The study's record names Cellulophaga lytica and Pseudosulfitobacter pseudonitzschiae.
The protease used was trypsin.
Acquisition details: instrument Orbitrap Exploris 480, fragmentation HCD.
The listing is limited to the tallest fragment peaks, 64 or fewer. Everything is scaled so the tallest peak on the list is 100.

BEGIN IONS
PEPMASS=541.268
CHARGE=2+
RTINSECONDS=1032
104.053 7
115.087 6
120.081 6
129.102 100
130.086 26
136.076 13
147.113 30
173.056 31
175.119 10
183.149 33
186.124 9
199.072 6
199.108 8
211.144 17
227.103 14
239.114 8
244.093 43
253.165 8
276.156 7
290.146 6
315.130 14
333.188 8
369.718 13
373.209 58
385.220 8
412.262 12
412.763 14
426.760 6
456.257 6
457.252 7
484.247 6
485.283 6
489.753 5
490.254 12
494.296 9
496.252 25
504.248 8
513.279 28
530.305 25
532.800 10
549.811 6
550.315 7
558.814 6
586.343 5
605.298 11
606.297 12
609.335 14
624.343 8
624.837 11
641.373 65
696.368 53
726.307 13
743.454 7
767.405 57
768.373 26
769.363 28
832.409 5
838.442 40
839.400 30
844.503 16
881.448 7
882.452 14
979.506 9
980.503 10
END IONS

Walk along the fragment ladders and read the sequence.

The precursor at m/z 541.268, charge 2+, has a neutral mass of 1080.521 Da.

y ladder from the C-terminus, baseline water + proton = 19.018:
y1 175.119: +156.101 = R
y3 333.188: +158.069 = perhaps A + S, or G + T (order unknown)
y4 496.252: +163.064 = Y
y5 609.335: +113.083 = L/I
y6 696.368: +87.033 = S
y7 767.405: +71.037 = A
y8 838.442: +71.037 = A
Last y -> MH+ (whole peptide): 243.09 = perhaps D + Q, or E + N, or G + W (order unknown)

For the b series, read from the N-terminus and start from a proton (1.007):
b2 173.056: +172.049 = perhaps D + G (order unknown)
b3 244.093: +71.037 = A
b4 315.130: +71.037 = A

These steps get as far as {172.049}AAASLY{158.069}R, leaving the gaps open. L = Leu or Ile.

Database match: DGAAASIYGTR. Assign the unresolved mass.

172.049 Da is DG, whose residues add up to 172.048.
158.069 Da is GT, whose residues add up to 158.069.
Whole peptide: calculated 1080.520 Da, measured 1080.521.

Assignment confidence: 99%
Annotated peaks: imm(Y) = 136.08, b2 = 173.06, y1 = 175.12, b3 = 244.09, b4 = 315.13, y3 = 333.19, y4 = 496.25, y5 = 609.34, y6 = 696.37, y7 = 767.41, y8 = 838.44